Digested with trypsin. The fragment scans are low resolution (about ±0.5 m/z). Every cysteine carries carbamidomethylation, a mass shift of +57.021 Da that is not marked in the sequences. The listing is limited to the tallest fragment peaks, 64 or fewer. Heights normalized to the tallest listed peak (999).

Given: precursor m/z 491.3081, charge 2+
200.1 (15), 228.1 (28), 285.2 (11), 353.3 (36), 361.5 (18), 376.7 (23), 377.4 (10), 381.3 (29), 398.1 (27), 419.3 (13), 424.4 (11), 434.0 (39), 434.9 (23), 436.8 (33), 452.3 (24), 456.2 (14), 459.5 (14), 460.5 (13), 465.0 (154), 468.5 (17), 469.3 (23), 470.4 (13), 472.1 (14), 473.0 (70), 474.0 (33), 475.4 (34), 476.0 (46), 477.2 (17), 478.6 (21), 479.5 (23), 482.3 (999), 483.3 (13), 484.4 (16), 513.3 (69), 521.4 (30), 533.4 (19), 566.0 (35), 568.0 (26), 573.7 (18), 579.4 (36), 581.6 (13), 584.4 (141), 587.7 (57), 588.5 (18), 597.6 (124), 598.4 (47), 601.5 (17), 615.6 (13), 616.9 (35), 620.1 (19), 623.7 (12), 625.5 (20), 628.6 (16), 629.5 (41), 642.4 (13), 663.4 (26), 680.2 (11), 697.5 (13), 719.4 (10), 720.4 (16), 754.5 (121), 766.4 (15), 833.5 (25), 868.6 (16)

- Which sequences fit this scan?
  INGLAPGVIK - near certain

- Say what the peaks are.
  p-H2O++ at 482.3, y6 at 584.4, y8 at 754.5, y5 at 513.3, b4-NH3 at 381.3, b2 at 228.1, b4 at 398.1, b5-NH3 at 452.3, b5 at 469.3

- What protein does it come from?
  Dehydrogenase/reductase SDR family member 4 (A0A8W8HRF7), residues 204 to 213 (not unique: other genes encoding it, 1).

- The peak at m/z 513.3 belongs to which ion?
  The ion y5 accounts for m/z 513.3: the last 5 residues (PGVIK), charge 1+.

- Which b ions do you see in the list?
  b2, b4 and b5.

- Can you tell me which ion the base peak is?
  At m/z 482.3 the ion is p-H2O++, which denotes the whole peptide after loss of water.